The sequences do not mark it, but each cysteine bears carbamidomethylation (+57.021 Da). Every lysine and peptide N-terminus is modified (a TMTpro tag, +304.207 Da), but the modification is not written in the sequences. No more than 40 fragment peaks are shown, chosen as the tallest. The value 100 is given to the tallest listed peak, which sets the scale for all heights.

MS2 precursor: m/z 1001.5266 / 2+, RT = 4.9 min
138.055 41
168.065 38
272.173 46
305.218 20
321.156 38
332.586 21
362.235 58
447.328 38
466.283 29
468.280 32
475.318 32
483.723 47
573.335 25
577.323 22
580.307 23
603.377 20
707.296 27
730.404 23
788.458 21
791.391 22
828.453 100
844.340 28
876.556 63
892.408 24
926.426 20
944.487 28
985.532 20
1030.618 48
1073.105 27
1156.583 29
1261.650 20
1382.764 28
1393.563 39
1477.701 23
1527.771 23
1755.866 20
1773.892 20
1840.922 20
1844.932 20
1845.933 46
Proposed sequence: GLGAGAGAGEESPATSLPR (prob. 90%)
Calculated monoisotopic mass: 2001.0452 Da
Explained intensity: 29%
Backbone bonds with an ion: 7 of 18
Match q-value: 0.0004
Protein: Membrane-associated progesterone receptor component 2 (PGRMC2, O15173)
Protein's organism: Homo sapiens
Order not fixed by the main ion series: G3-A4, G5-G7, A8-E11, S12-A14, T15-L17, P18-R19
Assignments: y2 272.173; b1 362.235; a2 447.328; b2 475.318; y5 573.335; b4 603.377; b7 788.458; y8 828.453; b11-18 1156.583

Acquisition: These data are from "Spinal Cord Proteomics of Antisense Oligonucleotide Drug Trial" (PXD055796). The material is from Homo sapiens. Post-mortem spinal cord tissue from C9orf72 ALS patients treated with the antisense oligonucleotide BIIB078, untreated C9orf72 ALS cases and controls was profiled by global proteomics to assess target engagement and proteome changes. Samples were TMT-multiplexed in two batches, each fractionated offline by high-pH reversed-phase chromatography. The sample: run type: fraction series; material: spinal cord tissue; extract: high-pH reversed-phase peptide fraction; fraction: 60. Cleavage enzyme: trypsin. Instrument used: Orbitrap Astral. Fragmentation used: HCD.